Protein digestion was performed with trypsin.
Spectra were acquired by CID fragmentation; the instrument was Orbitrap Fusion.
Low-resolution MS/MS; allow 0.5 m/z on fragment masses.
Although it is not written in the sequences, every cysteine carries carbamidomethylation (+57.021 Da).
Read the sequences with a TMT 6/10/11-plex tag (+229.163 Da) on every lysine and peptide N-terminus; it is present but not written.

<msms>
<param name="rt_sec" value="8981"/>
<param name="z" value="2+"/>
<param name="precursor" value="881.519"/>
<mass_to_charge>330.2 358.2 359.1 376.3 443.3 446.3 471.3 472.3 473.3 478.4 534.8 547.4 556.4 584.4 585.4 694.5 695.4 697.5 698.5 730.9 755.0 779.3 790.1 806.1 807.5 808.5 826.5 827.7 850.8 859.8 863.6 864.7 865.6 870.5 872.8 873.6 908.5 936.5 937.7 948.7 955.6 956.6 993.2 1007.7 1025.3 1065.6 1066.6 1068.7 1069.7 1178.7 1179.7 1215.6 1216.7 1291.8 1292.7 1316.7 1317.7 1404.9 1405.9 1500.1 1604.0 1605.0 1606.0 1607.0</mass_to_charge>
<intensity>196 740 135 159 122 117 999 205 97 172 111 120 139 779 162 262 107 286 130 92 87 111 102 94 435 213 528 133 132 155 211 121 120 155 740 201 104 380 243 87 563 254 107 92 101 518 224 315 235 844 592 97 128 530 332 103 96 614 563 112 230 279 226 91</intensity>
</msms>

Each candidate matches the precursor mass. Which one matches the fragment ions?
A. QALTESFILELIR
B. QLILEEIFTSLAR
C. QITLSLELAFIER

QLILEEIFTSLAR (B).

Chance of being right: 99%
Ion assignments:
m/z 446.3: y4
m/z 547.4: y5 +T
m/z 694.5: y6 +F
m/z 807.5: y7 +I
m/z 936.5: y8 +E
m/z 1065.6: y9 +E
m/z 1178.7: y10 +L
m/z 1291.8: y11 +I
m/z 1404.9: y12 +L
m/z 358.2: b1 +Q
m/z 471.3: b2 +L
m/z 584.4: b3 +I
m/z 697.5: b4 +L
m/z 826.5: b5 +E
m/z 955.6: b6 +E
m/z 1068.7: b7 +I
m/z 1316.7: b9 +FT
m/z 330.2: a1
m/z 443.3: a2
m/z 556.4: a3
m/z 872.8: precursor-H2O²⁺
m/z 472.3: b2 13C
m/z 585.4: b3 13C
m/z 695.4: y6 13C
m/z 698.5: b4 13C
m/z 827.7: b5 13C
m/z 937.7: y8 13C
m/z 956.6: b6 13C
m/z 1066.6: y9 13C
m/z 1069.7: b7 13C
m/z 1179.7: y10 13C
m/z 1292.7: y11 13C
m/z 1317.7: b9 13C
m/z 1405.9: y12 13C